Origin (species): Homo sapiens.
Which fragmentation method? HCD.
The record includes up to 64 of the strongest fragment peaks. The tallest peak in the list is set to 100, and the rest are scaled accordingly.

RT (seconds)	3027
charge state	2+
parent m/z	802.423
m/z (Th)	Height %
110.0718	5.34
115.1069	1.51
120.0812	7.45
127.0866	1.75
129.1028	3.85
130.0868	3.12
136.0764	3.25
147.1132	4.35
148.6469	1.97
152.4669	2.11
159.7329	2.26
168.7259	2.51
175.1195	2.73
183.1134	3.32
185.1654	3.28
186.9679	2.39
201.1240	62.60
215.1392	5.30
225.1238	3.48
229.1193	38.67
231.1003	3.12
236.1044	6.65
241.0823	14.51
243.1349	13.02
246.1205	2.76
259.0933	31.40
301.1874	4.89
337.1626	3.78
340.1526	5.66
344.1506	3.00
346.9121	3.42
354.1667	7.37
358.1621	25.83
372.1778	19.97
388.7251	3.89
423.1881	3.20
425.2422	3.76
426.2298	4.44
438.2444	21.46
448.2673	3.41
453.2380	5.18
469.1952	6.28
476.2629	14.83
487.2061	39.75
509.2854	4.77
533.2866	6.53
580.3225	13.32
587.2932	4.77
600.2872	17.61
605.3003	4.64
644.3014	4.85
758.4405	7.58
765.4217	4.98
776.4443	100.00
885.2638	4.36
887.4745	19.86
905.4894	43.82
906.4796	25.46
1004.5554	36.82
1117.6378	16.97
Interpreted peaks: 776.4443 -> y8 | 201.1240 -> a2 | 905.4894 -> y9 | 487.2061 -> b4 | 229.1193 -> b2 | 1004.5554 -> y10 | 259.0933 -> internal EE | 358.1621 -> b3 | 438.2444 -> y4 | 372.1778 -> internal IEE | 887.4745 -> y9-H2O | 600.2872 -> b5 | 1117.6378 -> y11 | 476.2629 -> internal PVAAH | 241.0823 -> internal EE-H2O | 580.3225 -> y6 | 243.1349 -> internal IE | 354.1667 -> internal IEE-H2O | 533.2866 -> internal PVAAHG | 469.1952 -> b4-H2O | 340.1526 -> b3-H2O | 110.0718 -> Imm-H | 215.1392 -> internal IE-CO | 301.1874 -> y3 | 509.2854 -> y5 | 147.1132 -> y1 | 388.7251 -> y8^2+ | 129.1028 -> y1-H2O | 337.1626 -> internal AAHG | 425.2422 -> internal VEPV | 225.1238 -> internal IE-H2O | 231.1003 -> internal EE-CO | 130.0868 -> y1-NH3
Suggested sequence: DIEELVEPVAAHGPK 99%
Modifications: none; Formula: C71H114N18O24; Theoretical neutral mass: 1602.8253 Da; Explained intensity: 83%; Bonds covered: 11 of 14; From protein: 26S proteasome non-ATPase regulatory subunit 1 (PSMD1, Q99460); Species: Homo sapiens; Residues whose order the peaks leave open: D1-I2, P8-V9, G13-P14